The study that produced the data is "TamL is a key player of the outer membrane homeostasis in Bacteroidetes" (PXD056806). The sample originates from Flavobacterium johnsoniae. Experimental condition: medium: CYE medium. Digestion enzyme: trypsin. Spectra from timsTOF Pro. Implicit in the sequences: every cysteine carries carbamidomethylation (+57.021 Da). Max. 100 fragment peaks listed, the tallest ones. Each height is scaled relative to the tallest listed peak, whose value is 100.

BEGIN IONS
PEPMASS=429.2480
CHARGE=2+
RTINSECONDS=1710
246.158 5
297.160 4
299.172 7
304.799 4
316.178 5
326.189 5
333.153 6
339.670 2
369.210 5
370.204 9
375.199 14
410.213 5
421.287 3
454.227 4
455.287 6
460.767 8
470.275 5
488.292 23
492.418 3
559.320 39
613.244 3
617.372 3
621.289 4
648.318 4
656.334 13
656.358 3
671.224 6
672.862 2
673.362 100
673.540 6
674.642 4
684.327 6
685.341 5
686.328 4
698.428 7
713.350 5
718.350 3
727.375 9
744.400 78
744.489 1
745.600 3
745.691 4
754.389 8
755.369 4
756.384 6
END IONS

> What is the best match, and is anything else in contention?
IANALEAR
Probability correct: 99%

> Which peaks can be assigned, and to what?
246.16 -> y2, 299.17 -> b3, 370.20 -> b4, 375.20 -> y3, 470.28 -> y4-H2O, 559.32 -> y5, 656.33 -> y6-NH3, 673.36 -> y6, 727.38 -> y7-NH3, 744.40 -> y7

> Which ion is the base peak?
The signal at m/z 673.362 is annotated y6: the last 6 residues (NALEAR), charge 1+.